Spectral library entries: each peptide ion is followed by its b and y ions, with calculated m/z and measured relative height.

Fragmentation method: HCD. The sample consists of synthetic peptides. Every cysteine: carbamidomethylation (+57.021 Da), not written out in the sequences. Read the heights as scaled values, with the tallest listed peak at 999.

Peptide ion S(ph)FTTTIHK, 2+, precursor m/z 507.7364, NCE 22
700.399 (999) [y6]
599.351 (719) [y5]
147.113 (480) [y1]
424.237 (360) [y7²⁺]
868.360 (350) [b7]
284.172 (320) [y2]
498.303 (320) [y4]
315.074 (270) [b2]
350.703 (210) [y6²⁺]
416.122 (160) [b3]
397.256 (100) [y3]

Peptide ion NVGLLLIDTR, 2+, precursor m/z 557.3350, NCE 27
900.551 (999) [y8]
214.119 (440) [b2]
730.446 (390) [y6]
617.362 (330) [y5]
271.140 (250) [b3]
276.167 (220) [y2]
504.278 (170) [y4]
384.224 (140) [b4]
843.530 (90) [y7]
391.194 (70) [y3]
497.308 (60) [b5]
610.392 (30) [b6]
175.119 (10) [y1]
500.314 (10) [y9²⁺]

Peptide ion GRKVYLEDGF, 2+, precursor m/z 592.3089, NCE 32
166.086 (999) [y1]
846.483 (779) [b7]
223.108 (609) [y2]
481.259 (599) [b8²⁺]
717.441 (579) [b6]
961.510 (539) [b8]
604.357 (500) [b5]
1018.532 (390) [b9]
441.293 (300) [b4]
338.135 (190) [y3]
423.745 (180) [b7²⁺]
509.769 (150) [b9²⁺]
359.224 (130) [b6²⁺]
214.130 (110) [b2]
342.225 (90) [b3]
467.177 (50) [y4]

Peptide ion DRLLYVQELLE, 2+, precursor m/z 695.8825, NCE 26
509.272 (999) [b8²⁺]
1130.620 (709) [b9]
261.145 (689) [y2]
1017.536 (679) [b8]
565.814 (340) [b9²⁺]
760.435 (280) [b6]
148.060 (240) [y1]
444.751 (200) [b7²⁺]
661.367 (190) [b5]
888.494 (190) [b7]
498.303 (170) [b4]
1243.704 (80) [b10]
374.229 (60) [y3]
622.356 (60) [b10²⁺]
631.330 (60) [y5]
380.721 (50) [b6²⁺]
503.271 (50) [y4]
272.135 (20) [b2]
385.219 (20) [b3]
730.398 (20) [y6]

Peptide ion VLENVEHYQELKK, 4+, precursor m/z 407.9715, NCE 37
147.113 (999) [y1]
275.208 (709) [y2]
808.456 (539) [y6]
473.261 (460) [y7²⁺]
388.292 (310) [y3]
213.160 (300) [b2]
945.515 (270) [y7]
517.334 (250) [y4]
645.393 (250) [y5]
1074.558 (150) [y8]
537.783 (130) [y8²⁺]
194.650 (80) [y3²⁺]
587.317 (80) [y9²⁺]
456.245 (40) [b4]
708.859 (40) [y11²⁺]
342.202 (30) [b3]
323.200 (20) [y5²⁺]
391.880 (20) [y9³⁺]
404.732 (20) [y6²⁺]
1173.626 (20) [y9]

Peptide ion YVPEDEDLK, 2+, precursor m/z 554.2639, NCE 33
845.389 (999) [y7]
423.198 (559) [y7²⁺]
260.197 (380) [y2]
748.336 (250) [y6]
619.293 (230) [y5]
263.139 (140) [b2]
147.113 (120) [y1]
504.266 (80) [y4]
375.224 (60) [y3]

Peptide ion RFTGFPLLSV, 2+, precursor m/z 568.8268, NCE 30
819.451 (999) [b7]
205.118 (719) [y2]
609.314 (629) [b5]
932.535 (629) [b8]
353.687 (350) [b6²⁺]
118.086 (150) [y1]
318.202 (90) [y3]
410.229 (70) [b7²⁺]
1019.567 (70) [b9]
528.339 (60) [y5]
510.287 (50) [b9²⁺]
466.771 (40) [b8²⁺]

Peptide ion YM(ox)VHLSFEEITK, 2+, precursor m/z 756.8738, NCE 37
248.160 (999) [y2]
311.106 (669) [b2]
147.113 (619) [y1]
853.430 (529) [y7]
966.514 (390) [y8]
547.233 (380) [b4]
361.245 (320) [y3]
552.290 (320) [y9²⁺]
1152.503 (310) [b9]
1103.573 (230) [y9]
1023.460 (220) [b8]
660.317 (210) [b5]
410.174 (200) [b3]
490.287 (160) [y4]
747.349 (150) [b6]
1202.642 (130) [y10]
766.398 (110) [y6]
619.330 (80) [y5]
894.418 (80) [b7]
512.234 (30) [b8²⁺]